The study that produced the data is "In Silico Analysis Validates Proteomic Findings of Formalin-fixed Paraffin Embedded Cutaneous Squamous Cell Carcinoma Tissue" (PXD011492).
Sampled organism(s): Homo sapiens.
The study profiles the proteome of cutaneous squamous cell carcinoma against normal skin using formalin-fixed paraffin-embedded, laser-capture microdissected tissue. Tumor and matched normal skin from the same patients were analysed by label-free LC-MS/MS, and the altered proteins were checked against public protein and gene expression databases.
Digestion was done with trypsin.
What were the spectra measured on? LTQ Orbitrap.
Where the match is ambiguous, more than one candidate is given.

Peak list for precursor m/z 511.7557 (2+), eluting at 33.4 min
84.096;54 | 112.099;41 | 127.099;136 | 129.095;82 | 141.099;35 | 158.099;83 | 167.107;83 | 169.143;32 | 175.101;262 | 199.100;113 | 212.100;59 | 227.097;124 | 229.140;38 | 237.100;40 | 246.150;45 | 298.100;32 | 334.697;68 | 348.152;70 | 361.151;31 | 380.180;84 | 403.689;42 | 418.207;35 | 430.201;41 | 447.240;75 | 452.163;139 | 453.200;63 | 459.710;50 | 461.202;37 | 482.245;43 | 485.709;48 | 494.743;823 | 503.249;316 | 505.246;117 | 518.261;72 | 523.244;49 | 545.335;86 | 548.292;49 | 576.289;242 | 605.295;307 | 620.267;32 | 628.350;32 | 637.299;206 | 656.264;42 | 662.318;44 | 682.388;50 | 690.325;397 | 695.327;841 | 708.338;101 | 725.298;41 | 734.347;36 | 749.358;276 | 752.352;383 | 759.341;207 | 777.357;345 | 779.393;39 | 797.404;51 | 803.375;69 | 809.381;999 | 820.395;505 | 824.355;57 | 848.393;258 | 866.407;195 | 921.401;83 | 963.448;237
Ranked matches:
  [+57.0215]-RGFSANSAR (prob. 0.65)
  something unlisted (prob. 0.35)
Observed mass: 1021.497 Da
Explained peaks:
b7-H2O^2	380.180
y4-NH3	430.201
b4	505.246
y5	518.261
a5	548.292
b5	576.289
y6	605.295
b6	690.325
y7-H2O	734.347
a7	749.358
b7-H2O	759.341
b7	777.357
y8	809.381
a8	820.395
b8	848.393